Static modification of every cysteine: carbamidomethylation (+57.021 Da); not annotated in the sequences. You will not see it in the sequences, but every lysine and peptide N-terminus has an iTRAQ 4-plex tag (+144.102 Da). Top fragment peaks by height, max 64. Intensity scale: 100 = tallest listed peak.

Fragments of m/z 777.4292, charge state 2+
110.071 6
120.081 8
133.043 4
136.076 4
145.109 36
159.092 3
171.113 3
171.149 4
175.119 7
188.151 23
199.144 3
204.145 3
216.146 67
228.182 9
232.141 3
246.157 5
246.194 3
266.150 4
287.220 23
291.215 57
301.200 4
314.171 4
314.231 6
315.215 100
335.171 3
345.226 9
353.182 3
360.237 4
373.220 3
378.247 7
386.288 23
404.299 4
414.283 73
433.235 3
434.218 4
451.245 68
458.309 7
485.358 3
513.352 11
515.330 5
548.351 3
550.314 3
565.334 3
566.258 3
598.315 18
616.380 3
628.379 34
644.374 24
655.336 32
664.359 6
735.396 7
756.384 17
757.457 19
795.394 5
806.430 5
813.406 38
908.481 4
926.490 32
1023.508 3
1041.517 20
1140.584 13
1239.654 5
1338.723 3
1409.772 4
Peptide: AVVVDLGTGFCK
Assignment confidence: high
Modified residues: only the fixed ones | Chemical formula: C64[13C]6H116N16[15N]2O19S | Theoretical neutral mass: 1552.8527 Da | Share of listed intensity explained: 80% | Cleavages seen: 11 of 11 | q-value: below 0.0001 | Source protein: Actin-like protein 7A (Actl7a, Q9QY84) | Residues: 76-87 | Observed mass: 1552.844 Da
What each peak is: [(315.215, "b2"), (414.283, "b3"), (451.245, "y2"), (216.146, "b1"), (291.215, "y1"), (813.406, "y6"), (145.109, "intact tag"), (628.379, "b5"), (655.336, "y4"), (926.490, "y7"), (188.151, "a1"), (287.220, "a2"), (386.288, "a3"), (1041.517, "y8"), (598.315, "y3"), (756.384, "y5"), (1140.584, "y9"), (513.352, "b4"), (120.081, "Imm-F"), (1239.654, "y10"), (795.394, "y6-18"), (314.171, "VVD internal"), (434.218, "y2-17"), (133.043, "Imm-C(cam)"), (908.481, "y7-18"), (171.149, "VV-28 internal"), (199.144, "VV internal"), (171.113, "LG internal"), (433.235, "y2-18"), (1338.723, "y11"), (1023.508, "y8-18"), (485.358, "a4")]

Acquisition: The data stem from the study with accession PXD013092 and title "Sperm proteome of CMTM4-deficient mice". The sample is from Mus musculus. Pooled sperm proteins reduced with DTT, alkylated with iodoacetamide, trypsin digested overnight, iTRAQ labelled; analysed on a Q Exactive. The protein sample was treated with trypsin for digestion. Data were collected on Q Exactive.